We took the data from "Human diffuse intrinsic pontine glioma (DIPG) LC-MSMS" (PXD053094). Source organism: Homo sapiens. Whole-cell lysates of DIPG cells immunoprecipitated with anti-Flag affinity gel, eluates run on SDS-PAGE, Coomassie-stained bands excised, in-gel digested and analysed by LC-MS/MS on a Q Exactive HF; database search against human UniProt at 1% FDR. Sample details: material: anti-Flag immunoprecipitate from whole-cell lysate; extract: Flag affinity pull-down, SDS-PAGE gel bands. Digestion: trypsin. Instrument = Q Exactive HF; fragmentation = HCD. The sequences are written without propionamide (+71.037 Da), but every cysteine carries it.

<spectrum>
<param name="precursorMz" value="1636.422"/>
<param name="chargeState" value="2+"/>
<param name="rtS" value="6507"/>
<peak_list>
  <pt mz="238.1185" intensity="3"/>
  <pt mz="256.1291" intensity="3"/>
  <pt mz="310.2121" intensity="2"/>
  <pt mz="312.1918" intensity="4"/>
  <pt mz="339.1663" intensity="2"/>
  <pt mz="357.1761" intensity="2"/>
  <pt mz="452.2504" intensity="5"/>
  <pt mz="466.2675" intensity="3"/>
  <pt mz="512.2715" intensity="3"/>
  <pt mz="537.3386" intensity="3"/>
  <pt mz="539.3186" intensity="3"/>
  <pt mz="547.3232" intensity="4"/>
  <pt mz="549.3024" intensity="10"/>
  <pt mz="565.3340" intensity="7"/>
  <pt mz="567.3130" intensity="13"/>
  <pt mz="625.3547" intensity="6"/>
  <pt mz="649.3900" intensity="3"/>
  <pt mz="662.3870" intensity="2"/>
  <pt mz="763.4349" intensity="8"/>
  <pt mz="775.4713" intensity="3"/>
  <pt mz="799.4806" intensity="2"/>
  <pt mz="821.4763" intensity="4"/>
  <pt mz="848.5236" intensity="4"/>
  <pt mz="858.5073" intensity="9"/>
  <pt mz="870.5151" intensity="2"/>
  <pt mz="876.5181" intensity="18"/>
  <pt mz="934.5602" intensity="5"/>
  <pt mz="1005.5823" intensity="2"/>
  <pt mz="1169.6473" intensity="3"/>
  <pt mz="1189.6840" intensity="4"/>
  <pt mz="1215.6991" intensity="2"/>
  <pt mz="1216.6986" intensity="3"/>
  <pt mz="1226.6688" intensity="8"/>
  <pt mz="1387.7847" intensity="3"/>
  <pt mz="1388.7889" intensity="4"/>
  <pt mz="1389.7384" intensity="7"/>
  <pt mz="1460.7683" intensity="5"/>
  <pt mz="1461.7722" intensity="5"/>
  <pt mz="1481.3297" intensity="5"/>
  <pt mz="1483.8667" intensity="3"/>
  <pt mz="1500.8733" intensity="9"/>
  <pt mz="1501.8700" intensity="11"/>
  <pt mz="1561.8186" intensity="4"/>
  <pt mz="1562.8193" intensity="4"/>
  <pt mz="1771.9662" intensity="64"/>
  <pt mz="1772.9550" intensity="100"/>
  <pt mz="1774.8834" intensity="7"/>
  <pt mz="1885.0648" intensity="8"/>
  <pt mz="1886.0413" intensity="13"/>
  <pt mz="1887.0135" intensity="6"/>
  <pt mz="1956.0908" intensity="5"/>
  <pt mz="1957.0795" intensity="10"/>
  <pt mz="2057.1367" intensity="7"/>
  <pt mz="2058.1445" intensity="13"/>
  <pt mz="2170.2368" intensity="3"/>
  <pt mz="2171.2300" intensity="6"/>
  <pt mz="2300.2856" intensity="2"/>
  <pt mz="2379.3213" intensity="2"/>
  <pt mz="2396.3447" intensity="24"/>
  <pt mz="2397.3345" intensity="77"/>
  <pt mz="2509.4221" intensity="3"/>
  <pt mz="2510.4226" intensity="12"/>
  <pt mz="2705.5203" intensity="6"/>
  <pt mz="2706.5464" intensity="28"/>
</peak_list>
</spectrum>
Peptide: TPLPSAPVLPELTAIPLTAYGPMAAAAAAAAVVR (firm)
Formula: C150H247N37O42S
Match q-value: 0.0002
Protein match: RNA-binding protein Musashi homolog 1 (MSI1, O43347)
Neutral mass: 3270.829 Da
Marked peaks:
y19+ isotope 1772.9550
y19+ 1771.9662
y25+ 2396.3447
b9+ 876.5181
y22+ isotope 2058.1445
b6+ 567.3130
b15+ isotope 1501.8700
y21+ isotope 1957.0795
b6-H2O+ 549.3024
b15+ 1500.8733
b9-H2O+ 858.5073
y14+ 1226.6688
b8+ 763.4349
y20+ 1885.0648
int(PSAPVL) 565.3340
y22+ 2057.1367
y15+ 1389.7384
y23+ isotope 2171.2300
y28+ 2705.5203
int(PELTAI) 625.3547
y21+ 1956.0908
y16+ isotope 1461.7722
y16+ 1460.7683
int(PSAPV) 452.2504
y17+ isotope 1562.8193
b3+ 312.1918
a9+ 848.5236
y17+ 1561.8186
y29++ 1388.7889
y13+ 1169.6473
y26+ 2509.4221
int(PLPSA) 466.2675
b14+ 1387.7847
int(PSA) 256.1291
int(PELTA) 512.2715
a6+ 539.3186
int(PSA-H2O) 238.1185
int(PVLPEL) 649.3900
b12+ isotope 1216.6986
y23+ 2170.2368
y10+ 870.5151
int(PVL) 310.2121
b12+ 1215.6991
y9+ 799.4806
y25-NH3+ 2379.3213